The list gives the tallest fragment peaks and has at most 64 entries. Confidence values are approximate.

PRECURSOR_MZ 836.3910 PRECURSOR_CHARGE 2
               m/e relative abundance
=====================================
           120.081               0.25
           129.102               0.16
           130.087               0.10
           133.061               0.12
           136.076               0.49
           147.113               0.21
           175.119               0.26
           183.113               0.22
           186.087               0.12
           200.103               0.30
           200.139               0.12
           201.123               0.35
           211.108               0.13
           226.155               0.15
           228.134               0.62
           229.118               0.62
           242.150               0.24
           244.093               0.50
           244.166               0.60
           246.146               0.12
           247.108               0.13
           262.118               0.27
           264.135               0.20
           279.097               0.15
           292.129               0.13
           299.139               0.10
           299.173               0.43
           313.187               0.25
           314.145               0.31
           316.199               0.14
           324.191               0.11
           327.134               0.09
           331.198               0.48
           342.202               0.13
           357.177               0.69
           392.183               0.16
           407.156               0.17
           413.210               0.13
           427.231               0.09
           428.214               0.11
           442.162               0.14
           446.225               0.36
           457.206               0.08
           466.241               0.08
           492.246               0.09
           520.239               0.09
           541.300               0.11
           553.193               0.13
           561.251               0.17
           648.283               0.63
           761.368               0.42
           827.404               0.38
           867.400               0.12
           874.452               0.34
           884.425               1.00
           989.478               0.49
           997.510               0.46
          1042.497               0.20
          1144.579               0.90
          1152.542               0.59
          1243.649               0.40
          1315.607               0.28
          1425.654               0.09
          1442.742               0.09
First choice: IDQYYDLLSDDSPK
Estimated confidence: 99%
Molecular formula: C74H110N16O28 | Backbone bonds with an ion: 12 of 13 | Observed mass: 1670.767 Da
Fragment matches:
mz,ion
129.10,y1-H2O+
130.09,y1-NH3+
136.08,imm. Y
147.11,y1+
201.12,a2+
211.11,b2-H2O+
226.16,y2-H2O+
229.12,b2+
244.09,DQ internal
244.17,y2+
264.14,QY-CO internal
279.10,YD internal
292.13,QY internal
299.14,YY-CO internal
313.19,y3-H2O+
327.13,YY internal
331.20,y3+
342.20,DLL internal
357.18,b3+
392.18,YDL internal
407.16,DQY internal
428.21,y4-H2O+
442.16,YYD internal
446.23,y4+
492.25,a4+
520.24,b4+
561.25,y5+
648.28,y6+
761.37,y7+
874.45,y8+
989.48,y9+
1152.54,y10+
1315.61,y11+
1425.65,y12-H2O+

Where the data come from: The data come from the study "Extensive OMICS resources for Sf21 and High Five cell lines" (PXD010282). Organisms in this study: Spodoptera frugiperda and Trichoplusia ni. Experimental condition: strain: Sf21; material: cells; extract: tryptic peptides, high pH reversed-phase prefractionated; method: MaxQuant Andromeda peak list, HCD FTMS. The digest was prepared with trypsin. Fragments with a clear isotope pattern were recalculated as singly charged ions.